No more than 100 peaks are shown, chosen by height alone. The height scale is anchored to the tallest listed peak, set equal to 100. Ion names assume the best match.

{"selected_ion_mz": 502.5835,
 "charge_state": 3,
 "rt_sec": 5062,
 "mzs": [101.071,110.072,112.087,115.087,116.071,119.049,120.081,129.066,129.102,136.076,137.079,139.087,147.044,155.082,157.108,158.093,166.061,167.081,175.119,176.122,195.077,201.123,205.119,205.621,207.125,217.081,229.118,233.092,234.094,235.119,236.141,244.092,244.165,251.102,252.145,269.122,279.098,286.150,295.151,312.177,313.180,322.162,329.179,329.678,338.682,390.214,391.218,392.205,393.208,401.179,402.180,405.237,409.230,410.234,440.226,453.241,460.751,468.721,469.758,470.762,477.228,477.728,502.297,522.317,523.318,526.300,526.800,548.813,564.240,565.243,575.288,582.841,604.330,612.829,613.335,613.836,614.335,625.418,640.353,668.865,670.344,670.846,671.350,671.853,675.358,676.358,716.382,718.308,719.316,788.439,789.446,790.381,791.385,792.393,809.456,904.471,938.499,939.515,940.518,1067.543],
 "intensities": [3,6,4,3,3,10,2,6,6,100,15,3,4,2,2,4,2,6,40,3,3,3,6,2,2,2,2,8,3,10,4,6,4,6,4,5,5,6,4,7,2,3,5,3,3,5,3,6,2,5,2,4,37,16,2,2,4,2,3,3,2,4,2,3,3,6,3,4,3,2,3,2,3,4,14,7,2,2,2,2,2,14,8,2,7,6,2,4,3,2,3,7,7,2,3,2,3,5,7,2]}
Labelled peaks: 101.07 a2, 112.09 imm(R-NH3), 129.07 b2, 129.10 y1-H2O, 244.09 b3, 244.17 y2, 405.24 y7-H3PO4^2+, 469.76 y8-H3PO4^2+, 526.30 y9-H3PO4^2+, 526.80 y9-H3PO4^2+ M+1, 575.29 y9^2+, 582.84 y10-H3PO4^2+, 625.42 y5, 640.35 y11-H3PO4^2+, 668.87 y12-H3PO4^2+, 809.46 y7-H3PO4, 938.50 y8-H3PO4
Top hit: AGDLLEDS[+79.9663]PKRPK 0.90
Molecular formula: C61H105N18O24P; Monoisotopic mass: 1504.7287 Da; Intensity explained: 10%; Backbone bonds with an ion: 5 of 12; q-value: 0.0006; From protein: Hepatoma-derived growth factor (HDGF, P51858); Position in protein: 158-170; Precursor neutral mass: 1504.729 Da

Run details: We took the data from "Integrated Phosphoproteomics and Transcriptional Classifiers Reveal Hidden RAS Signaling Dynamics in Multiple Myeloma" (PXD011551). The sample comes from Homo sapiens. Sample details: health: multiple myeloma; strain: AMO-1; extract: phosphopeptide enrichment (Fe3+-IMAC). Peptides were produced with trypsin as the protease. MS instrument: Q Exactive Plus | fragmentation: HCD.